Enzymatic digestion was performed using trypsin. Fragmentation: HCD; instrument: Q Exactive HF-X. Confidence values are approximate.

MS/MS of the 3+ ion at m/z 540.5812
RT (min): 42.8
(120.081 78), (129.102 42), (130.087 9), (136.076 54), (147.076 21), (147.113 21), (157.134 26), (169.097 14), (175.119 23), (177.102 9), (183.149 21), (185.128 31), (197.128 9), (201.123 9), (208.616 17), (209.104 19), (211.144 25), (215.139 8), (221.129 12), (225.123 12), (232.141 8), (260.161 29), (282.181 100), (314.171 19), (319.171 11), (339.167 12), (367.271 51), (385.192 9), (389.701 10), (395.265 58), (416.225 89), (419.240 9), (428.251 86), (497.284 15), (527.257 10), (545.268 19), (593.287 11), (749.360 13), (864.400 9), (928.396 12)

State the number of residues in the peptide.
The peptide has 14 residues.

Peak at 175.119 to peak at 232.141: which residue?
The spacing comes out at 57.022. That corresponds to glycine (G), residue mass 57.021.

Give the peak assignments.
175.119: y1 +R, 232.141: y2 +G, 319.171: y3 +S, 416.225: y4 +P, 208.616: y4++, 545.268: y5 +E, 749.360: y7 +GF, 209.104: b2 +AH, 419.240: b4 +PI, 593.287: b5 +C(+71.04), 928.396: b8 +YDG, 527.257: y5-H2O, 385.192: internal PIC(+71.04), 120.081: immonium F, 136.076: immonium Y

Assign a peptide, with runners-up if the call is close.
AHPIC(+71.04)YDGFEPSGR (strong, 90%)

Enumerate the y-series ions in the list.
y1, y2, y3, y4, y5 and y7.

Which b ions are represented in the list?
b2, b4, b5 and b8.

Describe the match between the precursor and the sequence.
theoretical_mz=540.5806; error=+1.2 ppm.

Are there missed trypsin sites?
No site was missed.